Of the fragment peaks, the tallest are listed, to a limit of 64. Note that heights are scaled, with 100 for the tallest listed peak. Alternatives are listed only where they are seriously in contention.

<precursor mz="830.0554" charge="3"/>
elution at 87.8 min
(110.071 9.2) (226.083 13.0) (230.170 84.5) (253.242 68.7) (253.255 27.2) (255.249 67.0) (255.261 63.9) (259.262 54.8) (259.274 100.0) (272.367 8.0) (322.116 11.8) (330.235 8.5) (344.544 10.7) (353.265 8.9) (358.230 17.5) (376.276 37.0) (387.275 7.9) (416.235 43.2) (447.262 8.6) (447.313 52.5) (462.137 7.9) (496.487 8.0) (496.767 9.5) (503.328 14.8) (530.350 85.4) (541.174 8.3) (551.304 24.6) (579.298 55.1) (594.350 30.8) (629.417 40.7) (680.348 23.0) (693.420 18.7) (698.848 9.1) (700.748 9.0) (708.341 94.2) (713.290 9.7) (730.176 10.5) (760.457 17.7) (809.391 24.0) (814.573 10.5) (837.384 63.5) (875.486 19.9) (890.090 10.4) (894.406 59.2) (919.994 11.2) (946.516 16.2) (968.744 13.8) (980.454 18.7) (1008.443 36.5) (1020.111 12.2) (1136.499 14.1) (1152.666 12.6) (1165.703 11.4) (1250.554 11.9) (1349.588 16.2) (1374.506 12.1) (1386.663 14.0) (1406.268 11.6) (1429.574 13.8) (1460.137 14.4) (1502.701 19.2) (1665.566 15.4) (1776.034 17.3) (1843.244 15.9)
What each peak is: 230.170 whole tag; 376.276 y1; 416.235 b2; 447.313 y2; 530.350 y3-64; 551.304 a3; 579.298 b3; 594.350 y3; 629.417 y4-64; 680.348 a4; 693.420 y4; 708.341 b4; 760.457 y5-64; 809.391 a5; 837.384 b5; 875.486 y6-64; 894.406 b6; 980.454 a7; 1008.443 b7; 1136.499 b8; 1250.554 b9
Leading candidate: [TMT6plex]-GEYEEGNQNNNADMVM[Oxidation]AK[TMT6plex] (0.99)
Elemental formula: C96[13C]8H164N26[15N]2O38S2; Calculated mass: 2487.1412 Da; Explained intensity: 51%; Bonds covered: 12 of 17; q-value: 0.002; Taxon: Mytilus galloprovincialis; Measured neutral mass: 2487.144 Da; Residues the ladder does not order: G1-E2, N10-M14

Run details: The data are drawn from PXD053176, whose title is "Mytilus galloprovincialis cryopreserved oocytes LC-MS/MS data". This sample is of Mytilus galloprovincialis origin. The sample: material: oocytes; multiplexed conditions: seawater control, DMSO 1.5 M, ethylene glycol 1.5 M, each cryoprotectant with flash freezing or monitored slow freezing; fraction: 2. Digest: trypsin. The mass spectrometer used for acquisition was LTQ Orbitrap Elite.